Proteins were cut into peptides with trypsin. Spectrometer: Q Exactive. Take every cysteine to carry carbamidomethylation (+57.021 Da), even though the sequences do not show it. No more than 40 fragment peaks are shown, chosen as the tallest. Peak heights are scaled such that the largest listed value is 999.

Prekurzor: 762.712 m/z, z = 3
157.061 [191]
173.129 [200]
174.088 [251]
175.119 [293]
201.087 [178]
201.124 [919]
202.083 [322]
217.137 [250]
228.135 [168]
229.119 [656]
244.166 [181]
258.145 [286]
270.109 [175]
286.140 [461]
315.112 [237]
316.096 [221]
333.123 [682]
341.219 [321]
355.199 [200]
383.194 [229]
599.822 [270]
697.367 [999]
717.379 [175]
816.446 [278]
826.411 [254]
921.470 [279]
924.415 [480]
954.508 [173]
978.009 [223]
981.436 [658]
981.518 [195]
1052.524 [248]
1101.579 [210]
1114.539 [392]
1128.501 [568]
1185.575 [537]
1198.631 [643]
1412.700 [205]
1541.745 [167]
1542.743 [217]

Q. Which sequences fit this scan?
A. NSMISLVENLACKEPYYVR
Posterior probability: 99%

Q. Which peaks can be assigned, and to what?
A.
697.367 y5+
333.123 b3+
1185.575 y9+
1114.539 y8+
202.083 b2+
175.119 y1+
826.411 y6+
174.088 a2+
315.112 b3-H2O+
316.096 b3-NH3+
1542.743 y12+ isotope
1412.700 y11+
355.199 int KEP
954.508 y7+
1541.745 y12+

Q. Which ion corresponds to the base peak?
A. m/z 697.367: y5+, the last 5 residues (PYYVR), charge 1+.

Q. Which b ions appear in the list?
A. b2 and b3.

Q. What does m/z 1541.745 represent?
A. Ion: y12+. m/z: 1541.745. Corresponds to the last 12 residues (ENLACKEPYYVR), charge 1+.